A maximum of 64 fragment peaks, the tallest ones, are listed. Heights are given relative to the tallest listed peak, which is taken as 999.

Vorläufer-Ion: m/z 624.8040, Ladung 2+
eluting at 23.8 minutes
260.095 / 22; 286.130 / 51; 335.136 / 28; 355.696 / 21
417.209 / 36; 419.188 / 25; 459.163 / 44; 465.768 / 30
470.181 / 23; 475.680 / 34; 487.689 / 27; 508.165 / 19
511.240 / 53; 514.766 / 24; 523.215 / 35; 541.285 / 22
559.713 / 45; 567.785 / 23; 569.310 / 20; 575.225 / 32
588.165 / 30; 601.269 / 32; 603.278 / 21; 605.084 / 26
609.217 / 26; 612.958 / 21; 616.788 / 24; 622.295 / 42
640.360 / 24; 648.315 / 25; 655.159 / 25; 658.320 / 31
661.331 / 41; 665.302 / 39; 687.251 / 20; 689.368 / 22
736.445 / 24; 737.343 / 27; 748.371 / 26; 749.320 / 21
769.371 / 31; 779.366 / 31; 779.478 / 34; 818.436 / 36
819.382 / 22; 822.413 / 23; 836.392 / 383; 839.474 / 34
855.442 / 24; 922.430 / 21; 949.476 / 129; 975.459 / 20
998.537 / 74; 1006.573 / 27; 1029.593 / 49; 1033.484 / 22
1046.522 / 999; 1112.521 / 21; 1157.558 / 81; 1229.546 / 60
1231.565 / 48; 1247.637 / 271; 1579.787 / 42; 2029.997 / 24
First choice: MAPLGAEFREGA
Posterior probability: 0.85
Lower-ranked matches: anything else, probability 0.15
Precursor error: -2.7 ppm
Intensity explained: 43%
Bonds covered: 5 of 11
Neutral mass: 1247.593 Da
Peptide ends: one end was not made by the enzyme
Interpreted peaks: y10-H2O++ = 514.77, b6+ = 541.29, y7+ = 779.37, y8+ = 836.39, y9+ = 949.48, y10+ = 1046.52

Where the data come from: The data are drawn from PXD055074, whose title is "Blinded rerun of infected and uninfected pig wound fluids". The sample was sourced from Sus scrofa domesticus. Recorded for this sample: material: wound fluid from dressing; time: 24 hours post infection (day 1); extract: endogenous peptides (30 kDa filtrate). The proteins underwent trypsin digestion. These spectra were measured on timsTOF HT.